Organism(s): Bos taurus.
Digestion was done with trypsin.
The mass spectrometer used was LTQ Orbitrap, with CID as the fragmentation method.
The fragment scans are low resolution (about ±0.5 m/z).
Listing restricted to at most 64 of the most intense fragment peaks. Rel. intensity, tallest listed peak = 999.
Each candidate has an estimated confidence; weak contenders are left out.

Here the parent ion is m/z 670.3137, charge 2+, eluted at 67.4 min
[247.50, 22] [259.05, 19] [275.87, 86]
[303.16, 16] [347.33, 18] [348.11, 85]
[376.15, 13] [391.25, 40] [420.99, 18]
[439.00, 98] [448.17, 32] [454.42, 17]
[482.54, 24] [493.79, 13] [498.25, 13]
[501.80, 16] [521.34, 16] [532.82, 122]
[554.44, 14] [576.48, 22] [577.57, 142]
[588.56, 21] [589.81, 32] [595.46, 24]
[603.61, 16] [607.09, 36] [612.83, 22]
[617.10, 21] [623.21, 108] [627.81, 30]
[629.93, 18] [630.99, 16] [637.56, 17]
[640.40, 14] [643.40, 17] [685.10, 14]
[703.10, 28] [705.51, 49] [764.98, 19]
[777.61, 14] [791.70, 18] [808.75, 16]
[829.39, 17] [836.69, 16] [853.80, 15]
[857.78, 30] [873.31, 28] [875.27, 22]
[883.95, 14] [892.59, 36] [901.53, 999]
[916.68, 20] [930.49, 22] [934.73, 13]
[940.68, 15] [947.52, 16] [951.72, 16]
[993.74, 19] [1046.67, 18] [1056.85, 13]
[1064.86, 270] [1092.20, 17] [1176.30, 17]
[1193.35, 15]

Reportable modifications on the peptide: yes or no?
Yes, modified as follows: carbamidomethylation on C2.

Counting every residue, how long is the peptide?
It contains 11 residues.

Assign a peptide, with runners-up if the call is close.
DC[+57.0215]YPVQETVTK, secure

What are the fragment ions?
b2 at 275.87; b3 at 439.00; y4 at 448.17; y9^2 at 532.82; y5 at 577.57; y10^2 at 612.83; y6 at 705.51; b7-NH3 at 875.27; b7 at 892.59; y8 at 901.53; y9 at 1064.86

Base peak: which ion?
Assignment for m/z 901.53: y8, i.e. the last 8 residues (PVQETVTK), charge 1+.